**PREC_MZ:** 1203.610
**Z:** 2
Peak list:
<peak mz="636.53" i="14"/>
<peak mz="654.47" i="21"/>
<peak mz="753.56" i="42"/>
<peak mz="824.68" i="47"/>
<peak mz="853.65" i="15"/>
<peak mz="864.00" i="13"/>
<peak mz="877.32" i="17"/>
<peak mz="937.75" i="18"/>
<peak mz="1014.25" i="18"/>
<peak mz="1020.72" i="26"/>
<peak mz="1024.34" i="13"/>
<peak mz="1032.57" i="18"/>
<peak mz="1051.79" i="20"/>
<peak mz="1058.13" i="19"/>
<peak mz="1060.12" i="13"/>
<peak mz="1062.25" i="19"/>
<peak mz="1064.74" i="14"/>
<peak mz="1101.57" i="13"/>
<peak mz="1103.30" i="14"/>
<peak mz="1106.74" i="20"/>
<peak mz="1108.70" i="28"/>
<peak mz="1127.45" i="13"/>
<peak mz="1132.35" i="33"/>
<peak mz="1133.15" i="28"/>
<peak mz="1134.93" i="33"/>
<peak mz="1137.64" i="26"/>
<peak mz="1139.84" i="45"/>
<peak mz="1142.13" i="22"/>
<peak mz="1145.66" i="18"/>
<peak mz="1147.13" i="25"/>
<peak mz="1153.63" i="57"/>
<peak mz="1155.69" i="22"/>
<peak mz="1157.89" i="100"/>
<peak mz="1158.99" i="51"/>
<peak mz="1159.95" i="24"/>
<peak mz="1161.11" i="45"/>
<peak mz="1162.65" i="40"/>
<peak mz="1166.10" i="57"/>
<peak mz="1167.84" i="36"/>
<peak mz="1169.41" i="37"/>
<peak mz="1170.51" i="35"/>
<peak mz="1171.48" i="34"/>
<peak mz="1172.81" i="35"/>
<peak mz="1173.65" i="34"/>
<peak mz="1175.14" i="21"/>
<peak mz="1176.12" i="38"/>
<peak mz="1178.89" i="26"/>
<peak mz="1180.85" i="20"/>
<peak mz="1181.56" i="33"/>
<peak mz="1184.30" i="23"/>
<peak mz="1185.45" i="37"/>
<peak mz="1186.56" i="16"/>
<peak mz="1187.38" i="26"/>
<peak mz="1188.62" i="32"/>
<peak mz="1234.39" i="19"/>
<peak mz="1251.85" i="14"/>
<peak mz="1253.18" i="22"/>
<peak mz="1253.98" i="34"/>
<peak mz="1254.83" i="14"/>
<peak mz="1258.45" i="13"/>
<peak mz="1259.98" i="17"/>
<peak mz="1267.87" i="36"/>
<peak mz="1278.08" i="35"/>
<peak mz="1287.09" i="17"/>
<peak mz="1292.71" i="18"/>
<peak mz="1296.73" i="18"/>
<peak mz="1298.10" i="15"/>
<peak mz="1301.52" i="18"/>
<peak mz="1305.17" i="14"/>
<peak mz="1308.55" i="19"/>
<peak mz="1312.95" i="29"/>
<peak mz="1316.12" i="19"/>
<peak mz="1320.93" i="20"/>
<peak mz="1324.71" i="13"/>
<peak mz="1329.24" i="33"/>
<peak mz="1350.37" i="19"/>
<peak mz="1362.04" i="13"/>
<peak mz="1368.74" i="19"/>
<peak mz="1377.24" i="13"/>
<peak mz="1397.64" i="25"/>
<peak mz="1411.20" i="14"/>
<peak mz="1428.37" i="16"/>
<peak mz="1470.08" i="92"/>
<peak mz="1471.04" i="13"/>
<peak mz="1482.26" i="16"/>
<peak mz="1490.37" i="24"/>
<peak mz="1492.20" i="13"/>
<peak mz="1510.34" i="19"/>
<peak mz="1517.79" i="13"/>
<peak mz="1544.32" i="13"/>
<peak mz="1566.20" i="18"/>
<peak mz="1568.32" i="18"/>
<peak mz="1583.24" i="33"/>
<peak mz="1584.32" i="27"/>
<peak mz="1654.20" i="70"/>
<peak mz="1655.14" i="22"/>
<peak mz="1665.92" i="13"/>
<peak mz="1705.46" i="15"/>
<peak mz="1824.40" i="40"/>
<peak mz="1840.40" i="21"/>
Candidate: [+42.0106]-ASSGHTAVAITDNPATESSPLLPK [99%]
Theoretical neutral mass: 2405.2074 Da | Backbone bonds with an ion: 8 of 23 | Protein: Amino acid transporter transmembrane domain-containing protein (SELMODRAFT_230448, D8R1D1) | Position in protein: 2-25 | Organism: Selaginella moellendorffii | Neutral mass: 2405.205 Da | Order taken from the database: A1-T6, T11-D12, P14-E17, S18-K24
What each peak is:
636.53	b7-18
654.47	b7
753.56	b8
824.68	b9
853.65	y8-17
877.32	y17^2 or b18^2
937.75	b10
1020.72	b11-18
1139.84	y11
1153.63	b12
1253.98	y12
1254.83	y12+i
1267.87	b13
1470.08	y14
1471.04	y14+i
1583.24	y15
1584.32	y15+i
1654.20	y16
1655.14	y16+i
1665.92	b17
1824.40	y18

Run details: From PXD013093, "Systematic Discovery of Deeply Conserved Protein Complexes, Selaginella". The sample under study is from Selaginella moellendorffii. Conditions of this sample: run type: fraction series; material: green tissue; extract: native protein extract, size exclusion chromatography; fraction: SEC fraction 05. Digested with trypsin. Mass spectrometer: Orbitrap Fusion Lumos. Expect fragment mass errors of up to 0.5 m/z.